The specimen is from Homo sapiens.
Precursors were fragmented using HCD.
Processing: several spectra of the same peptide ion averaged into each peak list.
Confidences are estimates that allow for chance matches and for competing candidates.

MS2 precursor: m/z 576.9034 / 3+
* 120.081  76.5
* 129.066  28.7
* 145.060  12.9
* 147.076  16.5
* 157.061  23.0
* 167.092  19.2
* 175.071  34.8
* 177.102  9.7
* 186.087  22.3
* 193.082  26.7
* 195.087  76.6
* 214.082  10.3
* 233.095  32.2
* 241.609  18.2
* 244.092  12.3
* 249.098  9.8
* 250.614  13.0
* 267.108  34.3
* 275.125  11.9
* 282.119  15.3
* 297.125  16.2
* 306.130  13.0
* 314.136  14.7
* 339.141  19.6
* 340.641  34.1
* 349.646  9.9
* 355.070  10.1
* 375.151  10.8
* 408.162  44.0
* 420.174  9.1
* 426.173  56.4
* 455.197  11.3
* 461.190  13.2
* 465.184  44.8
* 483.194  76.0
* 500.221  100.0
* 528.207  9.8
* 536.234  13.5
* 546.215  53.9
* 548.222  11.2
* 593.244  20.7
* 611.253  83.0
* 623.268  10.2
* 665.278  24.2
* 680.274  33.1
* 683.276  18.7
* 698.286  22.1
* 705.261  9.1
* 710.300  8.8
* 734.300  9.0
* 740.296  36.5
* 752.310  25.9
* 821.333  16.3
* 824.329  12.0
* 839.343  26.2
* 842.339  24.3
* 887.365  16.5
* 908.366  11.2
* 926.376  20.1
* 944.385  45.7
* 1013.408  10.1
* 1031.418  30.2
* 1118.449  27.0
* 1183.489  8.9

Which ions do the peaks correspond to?
120.081 imm(F)
145.060 internal GS
167.092 a2+
175.071 y2-H2O+
186.087 internal GQ
193.082 y2+
195.087 b2+
233.095 b6-H2O++
249.098 internal HE-H2O
267.108 internal HE
275.125 internal HH
282.119 b3+
297.125 b7-H2O++
306.130 b7++
339.141 b4+
340.641 b8-H2O++
349.646 b8++
408.162 b5-H2O+
426.173 b5+
455.197 a6+
461.190 internal GHHE
465.184 b6-H2O+
483.194 b6+
528.207 y5-H2O+
546.215 y5+
593.244 b7-H2O+
611.253 b7+
680.274 b8-H2O+
683.276 y6+
698.286 b8+
740.296 y7+
824.329 b10-H2O+
842.339 b10+
887.365 y8+
926.376 y9-H2O+
944.385 y9+
1013.408 y10-H2O+
1031.418 y10+
1118.449 y11+
1183.489 b13+

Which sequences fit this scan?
{"HGSGSGQSSGFGHHESSS": "near certain"}